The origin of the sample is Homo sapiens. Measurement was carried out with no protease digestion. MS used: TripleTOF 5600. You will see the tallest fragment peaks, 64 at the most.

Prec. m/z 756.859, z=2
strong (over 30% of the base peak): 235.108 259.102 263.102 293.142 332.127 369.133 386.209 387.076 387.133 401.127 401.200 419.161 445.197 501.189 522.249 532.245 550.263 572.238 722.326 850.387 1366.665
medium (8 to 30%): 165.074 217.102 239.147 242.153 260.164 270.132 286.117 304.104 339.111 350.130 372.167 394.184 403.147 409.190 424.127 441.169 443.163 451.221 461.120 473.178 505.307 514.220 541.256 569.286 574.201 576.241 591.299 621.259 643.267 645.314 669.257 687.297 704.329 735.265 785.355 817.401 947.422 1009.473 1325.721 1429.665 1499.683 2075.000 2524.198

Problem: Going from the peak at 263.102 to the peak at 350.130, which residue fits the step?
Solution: Gap 87.028: serine (S), residue mass 87.032.

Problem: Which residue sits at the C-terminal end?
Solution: Glutamine [Q].

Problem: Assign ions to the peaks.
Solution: 260.164 [y2] | 621.259 [y6] | 722.326 [y7] | 850.387 [y8] | 263.102 [b2] | 350.130 [b3] | 550.263 [b5] | 1366.665 [b13] | 242.153 [y2-H2O] | 704.329 [y7-H2O] | 332.127 [b3-H2O] | 419.161 [b4-H2O] | 532.245 [b5-H2O] | 645.314 [b6-H2O] | 235.108 [a2]

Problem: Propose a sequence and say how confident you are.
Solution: DFSSIIQTCSGNIQ
Probability: 0.99
Competing matches: none found